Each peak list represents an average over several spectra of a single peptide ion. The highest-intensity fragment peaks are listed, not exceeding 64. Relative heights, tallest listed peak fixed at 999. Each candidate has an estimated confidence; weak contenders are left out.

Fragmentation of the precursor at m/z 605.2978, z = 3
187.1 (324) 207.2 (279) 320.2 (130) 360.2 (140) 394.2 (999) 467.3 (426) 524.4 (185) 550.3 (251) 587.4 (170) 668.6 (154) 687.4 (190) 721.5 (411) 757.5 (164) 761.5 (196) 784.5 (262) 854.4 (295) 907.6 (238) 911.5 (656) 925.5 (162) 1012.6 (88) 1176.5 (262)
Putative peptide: SLHETFSSFGTILSC[Carbamidomethyl]K
Confidence in the match: 90%
PTMs: carbamidomethylation on C15
Order not fixed by the main ion series: S1-E4, T5-S7, F9-G10, T11-L13, S14-K16
What each peak is: y3 394.2, y6 721.5, y8 925.5, y9 1012.6, b4 467.3, y7-NH3 761.5, y8-H2O 907.6, b3-H2O 320.2, b7-H2O 784.5, b11-H2O 1176.5, a6 687.4, y10²⁺ or b5-H2O 550.3

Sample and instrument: In terms of species, the sample is from Zea mays. Fragmentation: HCD. Low-resolution MS/MS; allow 0.5 m/z on fragment masses.